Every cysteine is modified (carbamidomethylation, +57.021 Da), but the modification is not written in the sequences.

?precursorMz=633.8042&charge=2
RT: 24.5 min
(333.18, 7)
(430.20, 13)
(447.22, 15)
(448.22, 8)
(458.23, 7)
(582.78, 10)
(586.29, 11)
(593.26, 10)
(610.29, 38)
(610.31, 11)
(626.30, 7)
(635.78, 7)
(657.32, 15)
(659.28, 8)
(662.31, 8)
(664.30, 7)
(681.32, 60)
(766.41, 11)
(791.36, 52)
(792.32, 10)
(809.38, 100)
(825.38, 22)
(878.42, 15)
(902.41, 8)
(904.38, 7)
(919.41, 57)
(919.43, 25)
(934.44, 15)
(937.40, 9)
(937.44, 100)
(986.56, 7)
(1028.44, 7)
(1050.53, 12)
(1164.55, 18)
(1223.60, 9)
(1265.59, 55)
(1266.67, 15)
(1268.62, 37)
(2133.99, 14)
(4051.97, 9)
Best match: DTIQQAYNADK (99%)
Mods: none
Chemical formula: C53H83N15O21
Intensity explained: 51%
Backbone bonds with an ion: 7 of 10
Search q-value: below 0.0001
Precursor neutral mass: 1265.594 Da
Residues the ladder does not order: D1-T2, A9-K11
Peak annotations: y(3)+ = 333.18; y(4)-NH3+ = 430.20; y(4)+ = 447.22; b(4)+ = 458.23; b(5)+ = 586.29; y(5)-NH3+ = 593.26; y(5)+ = 610.29; b(6)+ = 657.32; y(6)-NH3+ = 664.30; y(6)+ = 681.32; y(7)+ = 809.38; y(8)-H2O+ = 919.43; b(8)+ = 934.44; y(8)+ = 937.44; y(9)+ = 1050.53

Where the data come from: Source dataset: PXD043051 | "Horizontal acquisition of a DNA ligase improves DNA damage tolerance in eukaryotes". The biological source of the sample is Adineta vaga. Sample conditions: material: whole animal soluble protein extract. The proteins had been digested by trypsin. Measurements were performed with timsTOF Pro as the instrument.